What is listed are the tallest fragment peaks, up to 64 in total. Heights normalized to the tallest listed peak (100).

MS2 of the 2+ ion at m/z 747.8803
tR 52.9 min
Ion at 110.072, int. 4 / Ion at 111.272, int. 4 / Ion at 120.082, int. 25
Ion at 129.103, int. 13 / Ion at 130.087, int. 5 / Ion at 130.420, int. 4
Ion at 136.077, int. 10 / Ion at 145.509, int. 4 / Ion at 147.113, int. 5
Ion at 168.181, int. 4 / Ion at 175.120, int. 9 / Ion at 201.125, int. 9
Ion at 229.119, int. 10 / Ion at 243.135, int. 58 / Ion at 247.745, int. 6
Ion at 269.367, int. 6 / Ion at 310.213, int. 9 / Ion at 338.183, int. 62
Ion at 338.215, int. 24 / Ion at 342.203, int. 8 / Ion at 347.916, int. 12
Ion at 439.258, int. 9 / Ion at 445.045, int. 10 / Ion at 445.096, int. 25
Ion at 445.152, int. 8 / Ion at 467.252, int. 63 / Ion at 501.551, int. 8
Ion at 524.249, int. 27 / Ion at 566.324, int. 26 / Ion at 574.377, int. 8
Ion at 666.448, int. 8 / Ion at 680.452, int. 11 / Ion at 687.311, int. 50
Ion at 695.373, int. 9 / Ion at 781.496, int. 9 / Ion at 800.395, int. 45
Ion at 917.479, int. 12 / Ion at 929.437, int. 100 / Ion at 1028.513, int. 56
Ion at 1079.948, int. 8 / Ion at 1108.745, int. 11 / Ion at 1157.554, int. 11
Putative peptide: [-17.0265]-QLLEVELYADYR, secure
Modifications: cyclisation to pyroglutamate on the N-terminus; Monoisotopic mass: 1493.7402 Da; Error: +3.9 ppm; Cleavages seen: 7 of 11; Protein match: Seipin (BSCL2, Q96G97); Protein positions: 177-188; Species: Homo sapiens; Measured neutral mass: 1493.746 Da; Order not fixed by the main ion series: Q1-E4, A9-D10
Peak assignments: 136.077 = immonium Y, 175.120 = y1, 201.125 = int EV-CO, 229.119 = int EV, 243.135 = int LE, 310.213 = a3, 338.183 = y2, 342.203 = int LEV, 439.258 = a4, 467.252 = b4, 524.249 = y4, 566.324 = b5, 687.311 = y5, 695.373 = b6, 800.395 = y6, 929.437 = y7, 1028.513 = y8

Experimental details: Sample origin: Homo sapiens. The digest was prepared with trypsin. Ions fragmented via HCD.